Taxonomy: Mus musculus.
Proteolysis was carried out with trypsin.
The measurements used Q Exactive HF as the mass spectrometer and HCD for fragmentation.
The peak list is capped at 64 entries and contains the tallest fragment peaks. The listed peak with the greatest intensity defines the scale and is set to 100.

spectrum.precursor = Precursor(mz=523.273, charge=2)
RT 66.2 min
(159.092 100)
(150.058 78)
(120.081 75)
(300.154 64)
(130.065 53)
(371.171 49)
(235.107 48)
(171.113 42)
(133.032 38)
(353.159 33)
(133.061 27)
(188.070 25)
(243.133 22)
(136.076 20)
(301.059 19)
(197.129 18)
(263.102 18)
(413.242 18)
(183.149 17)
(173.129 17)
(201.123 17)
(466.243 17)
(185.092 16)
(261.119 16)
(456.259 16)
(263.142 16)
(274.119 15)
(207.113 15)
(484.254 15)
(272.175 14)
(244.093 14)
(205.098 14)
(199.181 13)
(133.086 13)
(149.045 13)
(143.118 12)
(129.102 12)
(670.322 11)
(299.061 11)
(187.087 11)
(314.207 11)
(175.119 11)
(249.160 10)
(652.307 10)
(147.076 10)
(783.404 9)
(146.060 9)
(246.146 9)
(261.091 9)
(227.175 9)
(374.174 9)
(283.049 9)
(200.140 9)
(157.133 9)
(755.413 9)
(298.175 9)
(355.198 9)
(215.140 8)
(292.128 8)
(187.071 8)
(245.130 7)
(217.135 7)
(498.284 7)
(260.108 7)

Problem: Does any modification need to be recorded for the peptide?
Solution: No reportable modification.

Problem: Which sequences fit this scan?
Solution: LGELPSWIM (prob. 98%)

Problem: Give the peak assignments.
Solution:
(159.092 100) [imm. W]
(150.058 78) [y1]
(120.081 75) [none]
(300.154 64) [b3]
(130.065 53) [none]
(371.171 49) [internal PSW]
(235.107 48) [none]
(171.113 42) [b2]
(133.032 38) [none]
(353.159 33) [internal PSW-H2O]
(133.061 27) [none]
(188.070 25) [none]
(243.133 22) [none]
(136.076 20) [none]
(301.059 19) [none]
(197.129 18) [none]
(263.102 18) [none]
(413.242 18) [b4]
(183.149 17) [none]
(173.129 17) [none]
(201.123 17) [none]
(466.243 17) [none]
(185.092 16) [none]
(261.119 16) [none]
(456.259 16) [none]
(263.142 16) [y2]
(274.119 15) [none]
(207.113 15) [none]
(484.254 15) [internal LPSW]
(272.175 14) [none]
(244.093 14) [none]
(205.098 14) [none]
(199.181 13) [none]
(133.086 13) [none]
(149.045 13) [none]
(143.118 12) [a2]
(129.102 12) [none]
(670.322 11) [none]
(299.061 11) [none]
(187.087 11) [none]
(314.207 11) [none]
(175.119 11) [none]
(249.160 10) [none]
(652.307 10) [none]
(147.076 10) [none]
(783.404 9) [b7]
(146.060 9) [none]
(246.146 9) [none]
(261.091 9) [none]
(227.175 9) [none]
(374.174 9) [none]
(283.049 9) [none]
(200.140 9) [none]
(157.133 9) [none]
(755.413 9) [a7]
(298.175 9) [internal LPS]
(355.198 9) [none]
(215.140 8) [none]
(292.128 8) [none]
(187.071 8) [none]
(245.130 7) [y2-H2O]
(217.135 7) [none]
(498.284 7) [none]
(260.108 7) [none]

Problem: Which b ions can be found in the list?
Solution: b2, b3, b4 and b7.